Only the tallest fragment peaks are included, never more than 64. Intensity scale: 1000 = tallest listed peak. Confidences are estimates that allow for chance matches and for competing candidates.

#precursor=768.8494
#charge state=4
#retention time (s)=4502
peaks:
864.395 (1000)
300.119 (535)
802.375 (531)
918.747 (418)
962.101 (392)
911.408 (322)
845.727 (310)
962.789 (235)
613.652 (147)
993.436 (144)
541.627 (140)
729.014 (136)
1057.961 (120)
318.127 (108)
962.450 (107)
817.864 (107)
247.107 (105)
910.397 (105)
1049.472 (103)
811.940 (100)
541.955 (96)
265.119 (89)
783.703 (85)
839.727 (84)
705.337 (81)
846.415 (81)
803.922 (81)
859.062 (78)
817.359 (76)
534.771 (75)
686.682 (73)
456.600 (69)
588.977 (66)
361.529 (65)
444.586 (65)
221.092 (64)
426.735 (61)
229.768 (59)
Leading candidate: STEYGEGYAC(cam)DTDLRGWYRFVGQGGAR picked at isotope +1 0.90
Monoisotopic mass: 3070.3628 Da | Share of listed intensity explained: 50% | Observed mass: 3071.368 Da (M+1 peak) | Order not shown by the fragments: S1-E3, G5-E6, G7-Y8, C10-D11, T12-D13, L14-R27
Ions assigned:
811.940,y14^2
541.627,y14^3
613.652,y16^3
705.337,y18^3
729.014,y19^3
802.375,y21^3
864.395,y23^3
918.747,y24^3
318.127,b3
300.119,b3-H2O
221.092,internal YG

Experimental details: The sample was sourced from Homo sapiens. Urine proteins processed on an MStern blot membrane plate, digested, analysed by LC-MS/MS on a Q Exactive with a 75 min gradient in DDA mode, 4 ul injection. The sample: material: urine; method: MStern blot, Q Exactive, 75 min gradient, DDA. The digest was prepared with trypsin. Note that fragmentation was by HCD.